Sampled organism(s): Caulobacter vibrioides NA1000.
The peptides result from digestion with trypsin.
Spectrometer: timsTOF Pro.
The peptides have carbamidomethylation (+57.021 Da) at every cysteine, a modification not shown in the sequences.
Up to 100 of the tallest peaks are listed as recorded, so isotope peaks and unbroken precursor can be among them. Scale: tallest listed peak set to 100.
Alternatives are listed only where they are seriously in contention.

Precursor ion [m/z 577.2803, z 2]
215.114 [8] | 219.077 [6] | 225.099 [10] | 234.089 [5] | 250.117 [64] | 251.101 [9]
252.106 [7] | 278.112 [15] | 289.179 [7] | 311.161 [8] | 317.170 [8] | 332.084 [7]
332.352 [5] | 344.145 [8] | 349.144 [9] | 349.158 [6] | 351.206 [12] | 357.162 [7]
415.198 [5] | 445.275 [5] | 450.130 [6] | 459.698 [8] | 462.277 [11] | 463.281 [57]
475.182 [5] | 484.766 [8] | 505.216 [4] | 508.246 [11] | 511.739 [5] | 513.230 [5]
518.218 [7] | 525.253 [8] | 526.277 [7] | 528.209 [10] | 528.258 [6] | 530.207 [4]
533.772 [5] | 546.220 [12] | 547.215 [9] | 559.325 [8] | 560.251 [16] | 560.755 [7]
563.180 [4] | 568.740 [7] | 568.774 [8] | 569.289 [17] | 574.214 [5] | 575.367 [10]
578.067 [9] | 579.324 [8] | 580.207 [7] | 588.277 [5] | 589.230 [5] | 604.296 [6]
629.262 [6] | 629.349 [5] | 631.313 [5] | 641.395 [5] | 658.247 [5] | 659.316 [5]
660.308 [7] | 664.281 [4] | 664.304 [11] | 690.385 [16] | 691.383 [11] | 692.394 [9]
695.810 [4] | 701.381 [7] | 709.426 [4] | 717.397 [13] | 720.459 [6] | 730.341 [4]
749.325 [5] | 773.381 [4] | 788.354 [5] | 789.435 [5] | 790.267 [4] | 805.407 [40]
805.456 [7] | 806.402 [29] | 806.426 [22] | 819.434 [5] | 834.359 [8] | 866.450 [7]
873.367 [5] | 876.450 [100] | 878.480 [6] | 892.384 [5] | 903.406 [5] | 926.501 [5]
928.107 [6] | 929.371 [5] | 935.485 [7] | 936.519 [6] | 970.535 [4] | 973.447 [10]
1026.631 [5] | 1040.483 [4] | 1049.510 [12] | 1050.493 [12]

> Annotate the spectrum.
[(876.450, "y8"), (250.117, "a2"), (805.407, "y7"), (690.385, "y6"), (278.112, "b2"), (691.383, "y6 M+1"), (462.277, "y4"), (575.367, "y5"), (349.144, "b3"), (344.145, "int. N(deam)DI"), (568.774, "parent-NH3(2+)"), (511.739, "y9-NH3(2+)")]

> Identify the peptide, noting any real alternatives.
* NYAN(deam)DIMLAK [99%]

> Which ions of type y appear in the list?
y4, y5, y6, y7 and y8.

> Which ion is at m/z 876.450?
That peak, m/z 876.450, is y8: the last 8 residues (ANDIMLAK), charge 1+.

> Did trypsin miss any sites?
No missed sites.